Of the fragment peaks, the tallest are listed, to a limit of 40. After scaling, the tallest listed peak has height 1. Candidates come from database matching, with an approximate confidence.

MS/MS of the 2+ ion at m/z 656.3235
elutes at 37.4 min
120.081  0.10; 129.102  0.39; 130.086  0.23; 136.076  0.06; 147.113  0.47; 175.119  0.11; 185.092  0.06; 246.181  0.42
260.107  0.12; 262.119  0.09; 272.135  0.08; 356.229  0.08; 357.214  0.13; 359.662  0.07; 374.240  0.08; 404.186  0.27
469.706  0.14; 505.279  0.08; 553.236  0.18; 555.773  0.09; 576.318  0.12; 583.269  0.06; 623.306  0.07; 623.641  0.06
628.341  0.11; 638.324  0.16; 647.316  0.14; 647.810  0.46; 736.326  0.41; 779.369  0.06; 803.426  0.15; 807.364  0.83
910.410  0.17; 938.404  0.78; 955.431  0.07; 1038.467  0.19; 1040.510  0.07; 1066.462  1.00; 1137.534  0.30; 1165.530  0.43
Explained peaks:
imm. F: 120.081
y1-H2O: 129.102
y1-NH3: 130.086
y1: 147.113
y2: 246.181
internal MQ: 260.107
b2: 272.135
y3-H2O: 356.229
y3-NH3: 357.214
b6-H2O++: 359.662
y3: 374.240
b7++: 404.186
b8++: 469.706
y4: 505.279
y5: 576.318
b10++: 583.269
p-H2O++: 647.316
p-NH3++: 647.810
b6: 736.326
a7: 779.369
b7: 807.364
a8: 910.410
b8: 938.404
a9: 1038.467
y9: 1040.510
b9: 1066.462
y10-H2O: 1137.534
b10: 1165.530
Interpretation: RDSFTEAMQVK (prob. 0.99)
Chemical formula: C55H90N16O19S
Error: +2.7 ppm
Share of listed intensity explained: 86%
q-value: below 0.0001
From protein: Leucine-rich PPR motif-containing protein, mitochondrial (Lrpprc, G3GV47)
Position in protein: 1079-1089
Observed mass: 1310.632 Da
Order not fixed by the main ion series: R1-D2, S3-E6

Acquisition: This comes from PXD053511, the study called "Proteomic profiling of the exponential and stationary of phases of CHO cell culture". The sample is from Cricetulus griseus. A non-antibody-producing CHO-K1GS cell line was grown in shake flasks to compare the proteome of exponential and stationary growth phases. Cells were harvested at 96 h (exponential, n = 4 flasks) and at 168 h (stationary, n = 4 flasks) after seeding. Recorded for this sample: strain: CHO-K1GS (non-antibody producing); material: cell pellet; medium: CD FortiCHO with 4 mM L-glutamine; treatment: cycloheximide before harvest; dose: 100 µg/ml for 5 min; time: 96 h (exponential phase). Protease used: trypsin. Spectra from Orbitrap Eclipse, fragmentation method HCD.